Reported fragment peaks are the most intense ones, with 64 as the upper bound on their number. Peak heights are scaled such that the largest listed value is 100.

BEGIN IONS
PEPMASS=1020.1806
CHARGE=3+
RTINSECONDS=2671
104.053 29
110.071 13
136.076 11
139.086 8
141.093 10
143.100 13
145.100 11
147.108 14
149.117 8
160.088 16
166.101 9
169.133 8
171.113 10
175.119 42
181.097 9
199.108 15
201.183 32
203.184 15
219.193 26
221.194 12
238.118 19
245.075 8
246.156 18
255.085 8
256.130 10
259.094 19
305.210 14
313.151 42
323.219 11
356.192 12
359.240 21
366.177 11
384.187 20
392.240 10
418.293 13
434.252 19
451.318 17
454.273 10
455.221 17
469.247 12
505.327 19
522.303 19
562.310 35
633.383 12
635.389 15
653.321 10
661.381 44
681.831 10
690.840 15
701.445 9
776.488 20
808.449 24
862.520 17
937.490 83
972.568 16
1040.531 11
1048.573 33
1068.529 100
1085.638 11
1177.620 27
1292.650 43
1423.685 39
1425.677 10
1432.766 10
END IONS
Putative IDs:
#1 (+304.21)-EQVFEMPTGGAAIMN(+0.98)EGENLLYLAR 99%
Mods: an iTRAQ 8-plex tag on the N-terminus and deamidation on N15
Elemental formula: C127[13C]7H212N33[15N]O43S2
Calculated mass: 3057.5094 Da
Matched intensity: 64%
Bonds covered: 16 of 24
Taxon: Microcystis aeruginosa
Explained peaks: immonium M 104.05, immonium Y 136.08, int(PT-CO) 171.11, y1 175.12, int(PT-H2O) 181.10, int(PT) 199.11, int(PTG-H2O) 238.12, int(N(+0.98)E) 245.08, y2 246.16, int(PTG) 256.13, cleaved tag 305.21, int(PTGG) 313.15, y3 359.24, int(PTGGA) 384.19, b1 434.25, int(PTGGAA) 455.22, y4 522.30, b2 562.31, a3 633.38, y5 635.39, b3 661.38, b4 808.45, y7 862.52, b5 937.49, a6 1040.53, y9 1048.57, b6 1068.53, y10 1177.62, y11 1292.65, y12 1423.69

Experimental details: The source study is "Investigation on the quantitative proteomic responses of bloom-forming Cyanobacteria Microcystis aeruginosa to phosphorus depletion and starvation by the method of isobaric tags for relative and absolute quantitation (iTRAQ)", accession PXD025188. The sample material stems from Microcystis aeruginosa. Proteolysis was carried out with trypsin. The fragmentation method was HCD, and the measurements were made on Q Exactive HF.